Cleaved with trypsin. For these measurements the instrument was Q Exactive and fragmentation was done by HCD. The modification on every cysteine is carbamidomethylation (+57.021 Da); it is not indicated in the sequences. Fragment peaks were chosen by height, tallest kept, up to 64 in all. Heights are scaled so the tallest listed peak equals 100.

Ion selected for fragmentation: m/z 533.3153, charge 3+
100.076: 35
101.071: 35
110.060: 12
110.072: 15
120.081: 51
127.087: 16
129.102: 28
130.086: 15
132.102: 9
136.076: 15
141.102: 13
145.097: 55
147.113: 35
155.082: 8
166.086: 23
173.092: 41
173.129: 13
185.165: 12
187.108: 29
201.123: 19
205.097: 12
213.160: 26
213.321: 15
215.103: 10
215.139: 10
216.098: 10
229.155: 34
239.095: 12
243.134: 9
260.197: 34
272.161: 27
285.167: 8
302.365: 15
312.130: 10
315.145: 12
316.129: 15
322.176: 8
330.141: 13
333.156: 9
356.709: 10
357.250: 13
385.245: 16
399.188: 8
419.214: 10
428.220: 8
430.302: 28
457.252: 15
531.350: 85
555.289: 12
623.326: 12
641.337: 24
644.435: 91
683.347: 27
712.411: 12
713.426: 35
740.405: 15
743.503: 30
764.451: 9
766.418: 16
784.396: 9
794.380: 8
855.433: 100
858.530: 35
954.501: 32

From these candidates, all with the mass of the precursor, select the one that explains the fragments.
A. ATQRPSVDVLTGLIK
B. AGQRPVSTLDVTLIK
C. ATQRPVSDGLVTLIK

A
The counts of b and y ions that match are 15 for A, 2 for B and 10 for C.

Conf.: 99%
Assigned peaks: 147.113 -> y1 | 260.197 -> y2 | 430.302 -> y4 | 531.350 -> y5 | 644.435 -> y6 | 743.503 -> y7 | 858.530 -> y8 | 713.426 -> y13^2+ | 173.092 -> b2 | 457.252 -> b4 | 641.337 -> b6 | 740.405 -> b7 | 855.433 -> b8 | 428.220 -> b8^2+ | 954.501 -> b9 | 129.102 -> y1-18 | 130.086 -> y1-17 | 155.082 -> b2-18 | 623.326 -> b6-18 | 419.214 -> b8-18^2+ | 145.097 -> a2 | 712.411 -> a7 | 185.165 -> int. VL-28 | 187.108 -> int. SV | 213.160 -> int. VL | 215.103 -> int. VD | 215.139 -> int. LT | 272.161 -> int. LTG | 285.167 -> int. QR | 385.245 -> int. LTGL | 399.188 -> int. PSVD | 101.071 -> Q immonium